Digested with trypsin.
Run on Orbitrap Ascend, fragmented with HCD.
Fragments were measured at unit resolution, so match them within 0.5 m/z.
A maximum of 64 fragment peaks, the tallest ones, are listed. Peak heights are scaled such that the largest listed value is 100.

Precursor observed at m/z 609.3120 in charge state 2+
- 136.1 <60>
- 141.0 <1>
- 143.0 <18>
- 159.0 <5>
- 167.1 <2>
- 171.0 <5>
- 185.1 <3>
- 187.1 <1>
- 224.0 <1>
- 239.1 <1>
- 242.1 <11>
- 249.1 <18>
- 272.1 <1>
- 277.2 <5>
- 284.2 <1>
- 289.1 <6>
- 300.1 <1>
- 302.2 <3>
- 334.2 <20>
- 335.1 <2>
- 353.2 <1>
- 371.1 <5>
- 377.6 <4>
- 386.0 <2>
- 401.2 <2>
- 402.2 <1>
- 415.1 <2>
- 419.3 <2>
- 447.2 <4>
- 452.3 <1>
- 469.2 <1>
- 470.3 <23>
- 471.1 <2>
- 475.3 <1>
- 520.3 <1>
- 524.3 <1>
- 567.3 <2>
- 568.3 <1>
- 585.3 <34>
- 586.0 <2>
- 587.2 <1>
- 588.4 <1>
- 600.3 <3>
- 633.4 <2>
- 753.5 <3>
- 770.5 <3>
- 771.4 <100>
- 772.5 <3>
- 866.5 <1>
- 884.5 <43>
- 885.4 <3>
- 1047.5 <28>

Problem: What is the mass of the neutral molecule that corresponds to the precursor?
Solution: From (m/z − 1.00728) × 2 we get 1216.609 Da.

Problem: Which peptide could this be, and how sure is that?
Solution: GIYLWDVEGR[+10.0083]
Est. probability: 99%

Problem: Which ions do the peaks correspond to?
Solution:
| m/z | ion |
|---|---|
| 136.1 | imm Y |
| 143.0 | a2 |
| 159.0 | imm W |
| 171.0 | b2 |
| 185.1 | y1 |
| 242.1 | y2 |
| 334.2 | b3 |
| 371.1 | y3 |
| 419.3 | a4 |
| 447.2 | b4 |
| 470.3 | y4 |
| 471.1 | y4+i |
| 585.3 | y5 |
| 600.3 | parent-H2O²⁺ |
| 633.4 | b5 |
| 753.5 | y6-H2O |
| 771.4 | y6 |
| 772.5 | y6+i |
| 884.5 | y7 |
| 885.4 | y7+i |
| 1047.5 | y8 |

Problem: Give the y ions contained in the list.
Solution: y1, y2, y3, y4, y5, y6, y7 and y8.

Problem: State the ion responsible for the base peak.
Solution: Assignment for m/z 771.4: y6, i.e. the last 6 residues (WDVEGR), charge 1+.

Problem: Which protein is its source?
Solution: Ornithine aminotransferase, mitochondrial (OAT, P04181), residues 67 to 76.

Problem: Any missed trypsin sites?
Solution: None present.